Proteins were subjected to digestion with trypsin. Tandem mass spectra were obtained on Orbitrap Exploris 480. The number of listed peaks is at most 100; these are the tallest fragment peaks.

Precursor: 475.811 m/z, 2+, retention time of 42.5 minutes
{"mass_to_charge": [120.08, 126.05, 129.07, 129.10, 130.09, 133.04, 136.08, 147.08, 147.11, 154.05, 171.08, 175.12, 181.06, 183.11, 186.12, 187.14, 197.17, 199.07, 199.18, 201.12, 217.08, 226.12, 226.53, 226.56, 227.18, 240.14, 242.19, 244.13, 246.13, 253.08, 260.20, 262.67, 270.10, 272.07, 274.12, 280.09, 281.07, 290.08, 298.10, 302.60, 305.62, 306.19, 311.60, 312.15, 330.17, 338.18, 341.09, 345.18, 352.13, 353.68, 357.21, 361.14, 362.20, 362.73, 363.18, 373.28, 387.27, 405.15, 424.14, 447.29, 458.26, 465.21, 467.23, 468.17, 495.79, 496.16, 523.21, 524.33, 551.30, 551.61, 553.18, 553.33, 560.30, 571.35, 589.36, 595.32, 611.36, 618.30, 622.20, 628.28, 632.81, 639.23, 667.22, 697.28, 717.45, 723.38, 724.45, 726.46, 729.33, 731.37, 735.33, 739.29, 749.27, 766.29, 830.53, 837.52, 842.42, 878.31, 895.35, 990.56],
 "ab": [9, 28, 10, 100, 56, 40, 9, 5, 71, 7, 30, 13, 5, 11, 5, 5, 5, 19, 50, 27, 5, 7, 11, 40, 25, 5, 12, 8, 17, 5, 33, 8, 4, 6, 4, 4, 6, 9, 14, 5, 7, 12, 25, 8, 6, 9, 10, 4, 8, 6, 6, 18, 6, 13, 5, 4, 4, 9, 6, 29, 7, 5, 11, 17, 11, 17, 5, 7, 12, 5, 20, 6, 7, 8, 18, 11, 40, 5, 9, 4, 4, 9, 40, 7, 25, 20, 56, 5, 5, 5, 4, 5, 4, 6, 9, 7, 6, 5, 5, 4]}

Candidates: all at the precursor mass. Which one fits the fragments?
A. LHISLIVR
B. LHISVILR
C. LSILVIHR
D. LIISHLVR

The answer is D.

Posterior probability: 99%
Fragment ions:
ion	m/z
y1	175.12
a2	199.18
b2	227.18
y4^2	262.67
y5^2	306.19
y6^2	362.73
y3	387.27
y4	524.33
y5	611.36
y6	724.45